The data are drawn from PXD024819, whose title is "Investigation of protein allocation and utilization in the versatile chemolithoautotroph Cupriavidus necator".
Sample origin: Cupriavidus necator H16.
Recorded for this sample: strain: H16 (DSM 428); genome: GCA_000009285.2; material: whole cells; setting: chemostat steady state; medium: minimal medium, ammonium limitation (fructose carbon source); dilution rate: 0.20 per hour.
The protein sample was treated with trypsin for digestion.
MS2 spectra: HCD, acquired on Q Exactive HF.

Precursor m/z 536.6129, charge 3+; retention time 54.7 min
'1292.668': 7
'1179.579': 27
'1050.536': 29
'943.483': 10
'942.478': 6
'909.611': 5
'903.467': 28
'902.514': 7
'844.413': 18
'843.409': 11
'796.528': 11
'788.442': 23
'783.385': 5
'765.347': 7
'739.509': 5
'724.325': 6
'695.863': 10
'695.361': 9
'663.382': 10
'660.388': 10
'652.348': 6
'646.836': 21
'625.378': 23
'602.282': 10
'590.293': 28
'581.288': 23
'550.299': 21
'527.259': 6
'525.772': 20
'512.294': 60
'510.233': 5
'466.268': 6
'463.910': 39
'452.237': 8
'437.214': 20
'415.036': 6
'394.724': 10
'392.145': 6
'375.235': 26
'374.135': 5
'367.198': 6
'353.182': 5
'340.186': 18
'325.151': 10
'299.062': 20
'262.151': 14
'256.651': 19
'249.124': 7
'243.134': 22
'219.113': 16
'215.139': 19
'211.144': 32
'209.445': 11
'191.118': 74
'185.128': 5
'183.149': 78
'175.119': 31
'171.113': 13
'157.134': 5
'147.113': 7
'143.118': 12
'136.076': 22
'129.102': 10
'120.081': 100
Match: AFPLEFDYIHLSR (99%)
Molecular formula: C77H110N18O20; Monoisotopic mass: 1606.8144 Da; Precursor error: +1.5 ppm; Backbone bonds with an ion: 11 of 12; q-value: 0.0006; Protein match: Hypoxanthine-guanine phosphoribosyltransferase (hprT, Q0K6Q4); Species: Cupriavidus necator; Residues whose order the peaks leave open: A1-F2
Interpreted peaks: 175.119 -> y1 +R; 262.151 -> y2 +S; 375.235 -> y3 +L; 512.294 -> y4 +H; 256.651 -> y4++; 625.378 -> y5 +I; 788.442 -> y6 +Y; 394.724 -> y6++; 903.467 -> y7 +D; 452.237 -> y7++; 1050.536 -> y8 +F; 525.772 -> y8++; 1179.579 -> y9 +E; 590.293 -> y9++; 1292.668 -> y10 +L; 646.836 -> y10++; 695.361 -> y11++ +P; 463.910 -> y11+++; 219.113 -> b2 +AF; 581.288 -> y9-H2O++; 191.118 -> a2; 183.149 -> internal PL-CO; 211.144 -> internal PL; 215.139 -> internal LE-CO; 243.134 -> internal LE; 340.186 -> internal PLE; 374.135 -> internal EFD-H2O; 392.145 -> internal EFD; 602.282 -> internal PLEFD; 765.347 -> internal PLEFDY; 120.081 -> Imm-F; 136.076 -> Imm-Y; 695.863 -> y11++ isotope